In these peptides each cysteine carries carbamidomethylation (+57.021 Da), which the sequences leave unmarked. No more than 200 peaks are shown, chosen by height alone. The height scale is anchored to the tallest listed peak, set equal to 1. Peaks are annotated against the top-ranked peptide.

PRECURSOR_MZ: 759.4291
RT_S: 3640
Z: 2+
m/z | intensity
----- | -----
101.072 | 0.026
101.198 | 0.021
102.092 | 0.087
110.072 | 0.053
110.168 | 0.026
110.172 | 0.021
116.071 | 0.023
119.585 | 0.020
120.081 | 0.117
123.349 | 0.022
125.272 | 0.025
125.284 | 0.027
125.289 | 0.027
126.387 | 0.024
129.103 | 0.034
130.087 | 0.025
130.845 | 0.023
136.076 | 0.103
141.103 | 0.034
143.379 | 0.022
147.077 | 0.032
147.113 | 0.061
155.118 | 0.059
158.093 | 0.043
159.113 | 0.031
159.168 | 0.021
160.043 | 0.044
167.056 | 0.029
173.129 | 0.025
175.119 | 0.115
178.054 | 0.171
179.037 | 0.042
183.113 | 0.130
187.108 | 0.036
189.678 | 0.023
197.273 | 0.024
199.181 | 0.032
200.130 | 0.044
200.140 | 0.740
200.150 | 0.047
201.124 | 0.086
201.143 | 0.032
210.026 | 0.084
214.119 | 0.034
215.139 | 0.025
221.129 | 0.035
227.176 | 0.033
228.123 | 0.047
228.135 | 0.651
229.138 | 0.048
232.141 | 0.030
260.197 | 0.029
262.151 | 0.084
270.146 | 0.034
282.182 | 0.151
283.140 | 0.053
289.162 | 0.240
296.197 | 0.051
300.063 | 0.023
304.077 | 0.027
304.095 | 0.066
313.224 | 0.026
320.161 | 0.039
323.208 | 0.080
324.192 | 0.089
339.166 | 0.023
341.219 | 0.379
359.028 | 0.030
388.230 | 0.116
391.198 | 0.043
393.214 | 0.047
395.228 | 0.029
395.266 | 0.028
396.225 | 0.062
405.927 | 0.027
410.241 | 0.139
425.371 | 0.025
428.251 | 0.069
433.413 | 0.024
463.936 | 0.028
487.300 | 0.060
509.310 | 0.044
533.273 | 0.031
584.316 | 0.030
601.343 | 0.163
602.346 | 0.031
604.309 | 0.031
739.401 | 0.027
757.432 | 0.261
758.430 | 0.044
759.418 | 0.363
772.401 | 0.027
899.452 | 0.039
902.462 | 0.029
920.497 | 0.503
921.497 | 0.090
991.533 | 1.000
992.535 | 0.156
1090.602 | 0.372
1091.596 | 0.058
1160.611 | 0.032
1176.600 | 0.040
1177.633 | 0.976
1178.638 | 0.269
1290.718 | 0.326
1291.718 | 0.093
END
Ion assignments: immonium Y (136.076), y1-NH3 (158.093), int SV-CO (159.113), int LS-CO (173.129), y1 (175.119), int LS-H2O (183.113), int SV (187.108), int LL-CO (199.181), a2 (200.140), int LS (201.124), a2 isotope (201.143), int NV (214.119), int LL (227.176), b2 (228.135), b2 isotope (229.138), y2 (232.141), y3 (289.162), a3 (313.224), int YK(fo) (320.161), b3-H2O (323.208), b3-NH3 (324.192), b3 (341.219), y4 (388.230), int AYK(fo) (391.198), b4-H2O (410.241), b4 (428.251), y5 (487.300), b5-H2O (509.310), int YK(fo)NV (533.273), y6-NH3 (584.316), y6 (601.343), y6 isotope (602.346), y7 (757.432), y7 isotope (758.430), y8 (920.497), y8 isotope (921.497), y9 (991.533), y9 isotope (992.535), y10 (1090.602), y10 isotope (1091.596), y11-NH3 (1160.611), y11 (1177.633), y11 isotope (1178.638), y12 (1290.718), y12 isotope (1291.718)
ID: NLLSVAYK(fo)NVVGGR
Confidence: 90%
PTMs: formylation on K8; Explained intensity: 74%; Backbone bonds with an ion: 12 of 13; From protein: 14-3-3 protein theta (YWHAQ, P27348); Organism: Homo sapiens; Observed mass: 1516.844 Da

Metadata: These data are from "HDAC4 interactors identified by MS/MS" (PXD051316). Species sampled: Homo sapiens. Sample conditions: strain: SK-LMS-1; material: cell lysate; genotype: HDAC4-GFP expression; treatment: HDAC4-GFP pull-down (GFP-Trap beads); extract: immunoprecipitate, in-gel trypsin digest; method: nano LC-MS/MS, Top20 data-dependent acquisition. The proteins were cleaved with trypsin. Spectra were acquired by HCD fragmentation.